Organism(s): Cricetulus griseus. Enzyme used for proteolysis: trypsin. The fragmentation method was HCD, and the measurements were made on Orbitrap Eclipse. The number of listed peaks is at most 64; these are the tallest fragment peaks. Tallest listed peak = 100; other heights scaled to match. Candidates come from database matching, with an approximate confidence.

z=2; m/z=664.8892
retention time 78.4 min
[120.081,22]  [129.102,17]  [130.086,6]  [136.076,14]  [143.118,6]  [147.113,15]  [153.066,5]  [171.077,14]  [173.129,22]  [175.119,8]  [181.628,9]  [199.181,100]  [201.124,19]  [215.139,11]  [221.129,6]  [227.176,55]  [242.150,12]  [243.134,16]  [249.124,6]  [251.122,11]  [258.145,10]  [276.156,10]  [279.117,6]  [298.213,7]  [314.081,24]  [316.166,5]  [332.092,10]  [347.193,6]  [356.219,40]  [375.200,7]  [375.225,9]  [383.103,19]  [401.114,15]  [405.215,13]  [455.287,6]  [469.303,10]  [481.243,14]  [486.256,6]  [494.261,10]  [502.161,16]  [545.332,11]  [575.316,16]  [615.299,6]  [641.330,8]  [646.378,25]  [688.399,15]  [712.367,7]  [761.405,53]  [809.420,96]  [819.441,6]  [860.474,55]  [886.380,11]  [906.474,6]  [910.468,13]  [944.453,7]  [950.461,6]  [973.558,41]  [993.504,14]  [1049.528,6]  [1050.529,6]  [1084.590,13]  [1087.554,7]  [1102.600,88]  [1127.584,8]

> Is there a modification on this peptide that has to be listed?
No, none to report.

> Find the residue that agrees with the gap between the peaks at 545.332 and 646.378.
That is a gap of 101.046, so it matches threonine (T) (residue mass 101.048).

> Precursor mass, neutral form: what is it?
Evaluating 2 × (m/z − 1.00728) gives 1327.764 Da.

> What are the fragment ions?
147.113	y1
276.156	y2
375.225	y3
545.332	y5
646.378	y6
761.405	y7
860.474	y8
973.558	y9
1102.600	y10
227.176	b2
356.219	b3
469.303	b4
129.102	y1-H2O
130.086	y1-NH3
258.145	y2-H2O
1084.590	y10-H2O
199.181	a2
215.139	int IE-CO
243.134	int IE
455.287	int IELV

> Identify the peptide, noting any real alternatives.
{"LIELVDTGLVEK": 0.99}

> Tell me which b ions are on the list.
b2, b3 and b4.

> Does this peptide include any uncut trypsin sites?
Count: 0.

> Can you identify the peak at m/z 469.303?
At m/z 469.303: b4, corresponding to the first 4 residues (LIEL), charge 1+.